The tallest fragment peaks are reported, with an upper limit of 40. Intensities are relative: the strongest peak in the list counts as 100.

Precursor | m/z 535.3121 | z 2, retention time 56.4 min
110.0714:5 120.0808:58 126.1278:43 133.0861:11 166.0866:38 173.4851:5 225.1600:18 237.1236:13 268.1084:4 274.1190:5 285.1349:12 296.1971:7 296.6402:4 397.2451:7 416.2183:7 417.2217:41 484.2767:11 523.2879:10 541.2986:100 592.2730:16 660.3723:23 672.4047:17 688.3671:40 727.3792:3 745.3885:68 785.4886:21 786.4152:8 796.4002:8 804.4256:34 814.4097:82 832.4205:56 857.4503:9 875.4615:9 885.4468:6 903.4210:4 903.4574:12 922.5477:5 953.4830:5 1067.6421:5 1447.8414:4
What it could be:
1. FHIGDRVLI, moderate
2. FHIPRVTSL, very low
Different peptides fit this precursor.
Observed mass: 1068.610 Da
Peak labels under the best match: 110.0714 (immonium H); 120.0808 (immonium F); 285.1349 (b2); 672.4047 (y6); 785.4886 (y7); 922.5477 (y8)

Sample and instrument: The sample was obtained from Homo sapiens. Sample conditions: material: primary breast tumour tissue; clinical group: breast cancer; treatment: none (no chemotherapy before resection); extract: MHC class I-associated peptides. The spectra come from peptides that were not subjected to protease digestion. Measurements were performed with Orbitrap Fusion as the instrument.